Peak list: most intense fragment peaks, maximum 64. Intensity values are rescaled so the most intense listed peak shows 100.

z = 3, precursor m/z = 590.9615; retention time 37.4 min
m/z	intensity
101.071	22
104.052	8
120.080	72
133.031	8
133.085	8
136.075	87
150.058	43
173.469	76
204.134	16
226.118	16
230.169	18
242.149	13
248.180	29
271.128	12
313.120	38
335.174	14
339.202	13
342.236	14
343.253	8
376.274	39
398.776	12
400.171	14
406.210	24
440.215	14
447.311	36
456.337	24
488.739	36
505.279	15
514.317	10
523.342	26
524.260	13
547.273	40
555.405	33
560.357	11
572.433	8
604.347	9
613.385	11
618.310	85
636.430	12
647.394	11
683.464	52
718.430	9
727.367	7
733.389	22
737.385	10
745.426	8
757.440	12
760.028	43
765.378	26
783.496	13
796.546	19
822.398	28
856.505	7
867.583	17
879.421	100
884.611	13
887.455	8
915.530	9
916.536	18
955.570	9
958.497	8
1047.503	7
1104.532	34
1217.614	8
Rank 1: [+229.1629]-MADAFGGPAGLLQYM
Posterior probability: 99%
PTMs: a TMT 6/10/11-plex tag on the N-terminus
Formula: C77[13C]4H124N17[15N]O22S2
Mass error: -3.2 ppm
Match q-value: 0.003
Species: Chaetomium thermophilum
Measured neutral mass: 1769.863 Da
Peptide ends: one end was not made by the enzyme
Stretches of unproven order: M1-D3, P8-A9, L12-Q13
Fragment matches:
101.071	22	immonium Q
104.052	8	immonium M
120.080	72	immonium F
133.031	8	unassigned
133.085	8	unassigned
136.075	87	immonium Y
150.058	43	y1
173.469	76	unassigned
204.134	16	unassigned
226.118	16	int. GPA
230.169	18	tag ion
242.149	13	int. AGL
248.180	29	unassigned
271.128	12	unassigned
313.120	38	y2
335.174	14	unassigned
339.202	13	int. PAGL
342.236	14	unassigned
343.253	8	unassigned
376.274	39	unassigned
398.776	12	unassigned
400.171	14	unassigned
406.210	24	unassigned
440.215	14	unassigned
447.311	36	unassigned
456.337	24	unassigned
488.739	36	unassigned
505.279	15	unassigned
514.317	10	unassigned
523.342	26	unassigned
524.260	13	unassigned
547.273	40	b3
555.405	33	unassigned
560.357	11	unassigned
572.433	8	unassigned
604.347	9	unassigned
613.385	11	unassigned
618.310	85	b4
636.430	12	unassigned
647.394	11	unassigned
683.464	52	unassigned
718.430	9	unassigned
727.367	7	unassigned
733.389	22	unassigned
737.385	10	a5
745.426	8	unassigned
757.440	12	unassigned
760.028	43	unassigned
765.378	26	b5
783.496	13	unassigned
796.546	19	unassigned
822.398	28	b6
856.505	7	unassigned
867.583	17	unassigned
879.421	100	b7
884.611	13	unassigned
887.455	8	unassigned
915.530	9	unassigned
916.536	18	unassigned
955.570	9	unassigned
958.497	8	unassigned
1047.503	7	b9
1104.532	34	b10
1217.614	8	b11

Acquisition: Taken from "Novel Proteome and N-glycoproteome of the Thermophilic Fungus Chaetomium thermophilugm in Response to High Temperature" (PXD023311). Species sampled: Thermochaetoides thermophila. The proteins were cleaved with trypsin. Measured on Q Exactive Plus (HCD).